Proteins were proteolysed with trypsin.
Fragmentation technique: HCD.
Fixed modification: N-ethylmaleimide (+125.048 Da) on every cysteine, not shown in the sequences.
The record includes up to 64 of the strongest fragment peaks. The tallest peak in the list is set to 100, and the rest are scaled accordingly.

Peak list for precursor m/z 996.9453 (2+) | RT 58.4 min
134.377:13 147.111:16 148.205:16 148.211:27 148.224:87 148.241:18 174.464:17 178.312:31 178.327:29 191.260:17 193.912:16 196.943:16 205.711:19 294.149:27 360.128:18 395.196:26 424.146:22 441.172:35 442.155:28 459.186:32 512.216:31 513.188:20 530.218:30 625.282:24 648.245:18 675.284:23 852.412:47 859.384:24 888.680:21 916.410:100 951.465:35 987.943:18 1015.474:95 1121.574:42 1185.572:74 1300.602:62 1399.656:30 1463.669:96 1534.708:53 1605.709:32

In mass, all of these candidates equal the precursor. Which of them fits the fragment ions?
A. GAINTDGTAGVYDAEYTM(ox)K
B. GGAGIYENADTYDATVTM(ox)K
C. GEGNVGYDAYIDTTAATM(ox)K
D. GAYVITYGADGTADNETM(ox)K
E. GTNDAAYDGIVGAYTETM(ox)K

(E)
The b and y ion matches total 3 for A, 3 for B, 3 for C, 3 for D and 13 for E.

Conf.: 0.99
Labelled peaks: 147.111 -> y1, 294.149 -> y2, 395.196 -> y3, 625.282 -> y5, 859.384 -> y7, 916.410 -> y8, 1015.474 -> y9, 1185.572 -> y11, 1300.602 -> y12, 1463.669 -> y13, 1534.708 -> y14, 459.186 -> b5, 530.218 -> b6, 852.412 -> y8-CH4SO, 1121.574 -> y11-CH4SO, 441.172 -> b5-H2O, 442.155 -> b5-NH3, 512.216 -> b6-H2O, 513.188 -> b6-NH3, 675.284 -> b7-H2O, 987.943 -> prec-H2O++